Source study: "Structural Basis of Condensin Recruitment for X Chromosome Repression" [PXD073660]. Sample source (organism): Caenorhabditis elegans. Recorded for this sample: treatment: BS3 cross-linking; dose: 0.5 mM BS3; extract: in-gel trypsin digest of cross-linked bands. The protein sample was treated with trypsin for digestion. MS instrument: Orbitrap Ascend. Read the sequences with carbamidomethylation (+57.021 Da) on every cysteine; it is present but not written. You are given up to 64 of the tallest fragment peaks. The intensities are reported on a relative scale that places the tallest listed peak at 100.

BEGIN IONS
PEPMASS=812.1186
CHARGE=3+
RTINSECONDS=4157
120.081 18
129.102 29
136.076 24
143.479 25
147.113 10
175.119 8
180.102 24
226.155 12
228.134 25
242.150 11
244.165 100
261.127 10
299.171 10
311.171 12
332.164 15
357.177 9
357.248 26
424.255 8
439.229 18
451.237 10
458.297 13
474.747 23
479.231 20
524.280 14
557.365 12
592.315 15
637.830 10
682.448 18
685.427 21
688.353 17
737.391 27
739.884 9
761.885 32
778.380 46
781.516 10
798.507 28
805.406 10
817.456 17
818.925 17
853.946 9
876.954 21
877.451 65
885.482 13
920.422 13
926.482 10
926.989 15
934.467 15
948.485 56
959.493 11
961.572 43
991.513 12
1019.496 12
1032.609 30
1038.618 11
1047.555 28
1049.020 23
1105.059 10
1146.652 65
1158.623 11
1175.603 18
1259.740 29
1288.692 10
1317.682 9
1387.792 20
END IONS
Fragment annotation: 244.165 -> y2, 877.451 -> b8, 1146.652 -> y10, 948.485 -> b9, 778.380 -> b7, 961.572 -> y8, 1032.609 -> y9, 1259.740 -> y11, 129.102 -> y1-H2O, 1047.555 -> b10, 798.507 -> y7, 357.248 -> y3, 228.134 -> internal-VQ, 136.076 -> imm(Y), 685.427 -> y6, 1387.792 -> y12, 479.231 -> b4, 120.081 -> imm(F), 1175.603 -> b11, 592.315 -> b5, 332.164 -> b3, 458.297 -> y4, 557.365 -> y5, 226.155 -> y2-H2O, 242.150 -> internal-QL, 261.127 -> b2, 147.113 -> y1, 451.237 -> a4, 299.171 -> internal-AVQ, 1288.692 -> b12, 357.177 -> internal-GEVA
Top hit: LM(+15.99)AFIGEVAVQLNAYIQVTIPK, secure, 99%
Modifications: oxidation on M2
Formula: C113H184N26O31S
Theoretical neutral mass: 2433.3342 Da
Precursor mass error: -0.1 ppm
Backbone bonds with an ion: 19 of 21
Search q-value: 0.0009
Observed mass: 2433.334 Da
Order not fixed by the main ion series: L1-M2, G6-E7